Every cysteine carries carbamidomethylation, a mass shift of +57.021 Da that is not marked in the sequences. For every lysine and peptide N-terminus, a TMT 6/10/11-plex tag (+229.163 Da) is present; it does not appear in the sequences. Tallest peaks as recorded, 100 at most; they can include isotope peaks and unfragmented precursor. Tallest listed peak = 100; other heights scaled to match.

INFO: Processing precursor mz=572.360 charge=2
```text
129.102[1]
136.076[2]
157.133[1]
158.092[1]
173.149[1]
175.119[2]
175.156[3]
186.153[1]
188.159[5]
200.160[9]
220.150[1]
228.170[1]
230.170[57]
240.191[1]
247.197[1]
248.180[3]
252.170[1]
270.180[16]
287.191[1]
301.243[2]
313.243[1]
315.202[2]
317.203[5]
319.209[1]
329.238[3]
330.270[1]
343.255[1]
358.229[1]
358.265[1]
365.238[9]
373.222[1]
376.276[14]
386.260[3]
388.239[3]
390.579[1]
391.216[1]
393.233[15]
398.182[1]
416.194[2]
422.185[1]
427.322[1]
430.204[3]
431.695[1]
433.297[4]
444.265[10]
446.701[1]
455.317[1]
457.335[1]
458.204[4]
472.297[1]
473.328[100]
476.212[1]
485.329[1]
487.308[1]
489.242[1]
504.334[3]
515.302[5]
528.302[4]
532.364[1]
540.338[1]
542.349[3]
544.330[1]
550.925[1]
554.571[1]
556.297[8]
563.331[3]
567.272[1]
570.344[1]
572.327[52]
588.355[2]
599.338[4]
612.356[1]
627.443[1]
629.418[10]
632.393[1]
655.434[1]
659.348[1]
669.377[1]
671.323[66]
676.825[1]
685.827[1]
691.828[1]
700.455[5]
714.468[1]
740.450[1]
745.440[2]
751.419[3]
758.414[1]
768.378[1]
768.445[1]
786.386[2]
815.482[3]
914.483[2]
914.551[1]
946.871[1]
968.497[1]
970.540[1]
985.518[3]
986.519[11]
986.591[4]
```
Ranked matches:
* VDAPGVK, probability 0.90
Modifications: only the fixed ones | Cleavages seen: 6 of 6 | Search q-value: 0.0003 | Measured neutral mass: 1142.705 Da
Fragment assignments:
| m/z | ion |
|---|---|
| 230.17 | cleaved tag |
| 301.24 | a1 |
| 329.24 | b1 |
| 358.27 | y1-H2O |
| 376.28 | y1 |
| 444.27 | b2 |
| 457.34 | y2-H2O |
| 487.31 | a3 |
| 515.30 | b3 |
| 532.36 | y3 |
| 612.36 | b4 |
| 629.42 | y4 |
| 669.38 | b5 |
| 700.46 | y5 |
| 740.45 | a6 |
| 768.45 | b6 |
| 815.48 | y6 |

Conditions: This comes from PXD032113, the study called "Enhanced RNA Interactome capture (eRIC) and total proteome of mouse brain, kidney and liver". Source organism: Mus musculus. Experimental condition: strain: C57BL/6J; genotype: wild type. The enzyme used for digestion was trypsin. Acquisition was done on Orbitrap Fusion Lumos.